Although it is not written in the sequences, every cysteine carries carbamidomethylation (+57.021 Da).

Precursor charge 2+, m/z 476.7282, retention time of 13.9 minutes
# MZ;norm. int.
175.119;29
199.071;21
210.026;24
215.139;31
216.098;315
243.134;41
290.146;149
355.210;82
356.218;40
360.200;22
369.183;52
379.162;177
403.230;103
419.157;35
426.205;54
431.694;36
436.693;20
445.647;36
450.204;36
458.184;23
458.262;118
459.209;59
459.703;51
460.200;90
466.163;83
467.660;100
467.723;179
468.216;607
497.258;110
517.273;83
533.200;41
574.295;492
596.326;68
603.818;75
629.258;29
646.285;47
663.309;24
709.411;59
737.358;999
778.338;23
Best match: TNYGNIDR
Match confidence: 99%
Precursor error: +0.9 ppm; Intensity explained: 74%; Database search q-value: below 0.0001; Measured neutral mass: 951.442 Da; Order not fixed by the main ion series: none
Annotation:
m/z 175.119: y1
m/z 199.071: b2-NH3
m/z 216.098: b2
m/z 290.146: y2
m/z 369.183: y6²⁺
m/z 379.162: b3
m/z 403.230: y3
m/z 419.157: b4-NH3
m/z 426.205: y7²⁺
m/z 467.723: p-H2O²⁺
m/z 468.216: p-NH3²⁺
m/z 517.273: y4
m/z 533.200: b5-NH3
m/z 574.295: y5
m/z 646.285: b6-NH3
m/z 663.309: b6
m/z 737.358: y6
m/z 778.338: b7

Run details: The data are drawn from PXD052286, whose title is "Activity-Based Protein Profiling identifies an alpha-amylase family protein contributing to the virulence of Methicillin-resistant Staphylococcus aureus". The sample comes from Staphylococcus aureus. Recorded for this sample: strain: USA300 JE2; material: cells; medium: tryptic soy agar with 100 mM MgCl2; time: 24 h growth; extract: streptavidin enrichment of probe-labelled proteins. The proteins underwent trypsin digestion. The spectra come from LTQ Orbitrap, and fragmentation was by CID.